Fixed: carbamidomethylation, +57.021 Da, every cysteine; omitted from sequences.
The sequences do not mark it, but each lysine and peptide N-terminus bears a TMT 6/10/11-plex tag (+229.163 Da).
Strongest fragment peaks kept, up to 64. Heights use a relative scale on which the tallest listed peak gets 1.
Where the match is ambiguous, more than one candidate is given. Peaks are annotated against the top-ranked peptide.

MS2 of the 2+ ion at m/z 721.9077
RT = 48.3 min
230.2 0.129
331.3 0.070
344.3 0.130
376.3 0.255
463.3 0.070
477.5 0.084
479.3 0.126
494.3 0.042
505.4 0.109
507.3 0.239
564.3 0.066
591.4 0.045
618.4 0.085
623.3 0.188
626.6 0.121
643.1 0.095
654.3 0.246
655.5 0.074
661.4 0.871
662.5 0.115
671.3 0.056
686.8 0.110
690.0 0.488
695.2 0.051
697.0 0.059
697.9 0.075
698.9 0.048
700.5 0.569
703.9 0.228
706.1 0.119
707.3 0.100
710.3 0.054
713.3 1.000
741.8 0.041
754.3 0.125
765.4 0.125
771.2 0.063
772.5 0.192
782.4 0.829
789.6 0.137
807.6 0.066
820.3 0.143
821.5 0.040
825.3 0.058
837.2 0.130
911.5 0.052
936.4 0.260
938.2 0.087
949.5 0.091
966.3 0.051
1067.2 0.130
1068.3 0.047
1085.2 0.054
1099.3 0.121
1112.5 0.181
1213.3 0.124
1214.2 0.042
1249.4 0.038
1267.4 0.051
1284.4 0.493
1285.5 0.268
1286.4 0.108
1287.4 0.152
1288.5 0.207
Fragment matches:
- y1, 376.3
- y3, 564.3
- y4, 661.4
- y4²⁺, 331.3
- y5, 789.6
- y6, 936.4
- b1, 344.3
- b2, 507.3
- b3, 654.3
- b4, 782.4
- y5-NH3, 772.5
- b4-NH3, 765.4
- b6-NH3, 949.5
- a2, 479.3
- parent-H2O²⁺, 713.3
- b3 iso1, 655.5
- y4 iso1, 662.5
Rank 1: NYFQPSTK - 99%
Chemical formula: C61[13C]8H105N13[15N]2O18
Theoretical neutral mass: 1441.7971 Da
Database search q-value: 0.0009
Source protein: Nibrin (NBN, O60934)
Location: 457-464
Measured neutral mass: 1441.801 Da
Order taken from the database: S6-T7

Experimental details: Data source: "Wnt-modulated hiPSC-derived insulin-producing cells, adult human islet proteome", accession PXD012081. Species: Homo sapiens. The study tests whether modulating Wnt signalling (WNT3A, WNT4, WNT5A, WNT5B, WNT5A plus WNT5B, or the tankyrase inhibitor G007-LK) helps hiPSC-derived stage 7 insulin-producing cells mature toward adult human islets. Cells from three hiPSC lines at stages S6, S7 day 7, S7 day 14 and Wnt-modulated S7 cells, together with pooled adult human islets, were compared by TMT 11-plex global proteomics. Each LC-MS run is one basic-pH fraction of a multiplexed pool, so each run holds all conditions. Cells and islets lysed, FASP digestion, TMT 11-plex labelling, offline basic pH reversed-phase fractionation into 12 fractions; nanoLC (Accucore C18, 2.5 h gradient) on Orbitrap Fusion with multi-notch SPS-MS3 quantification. The protease used was trypsin. The instrument in this experiment was Orbitrap Fusion; ions were fragmented by CID. The fragment scans are low resolution (about ±0.5 m/z).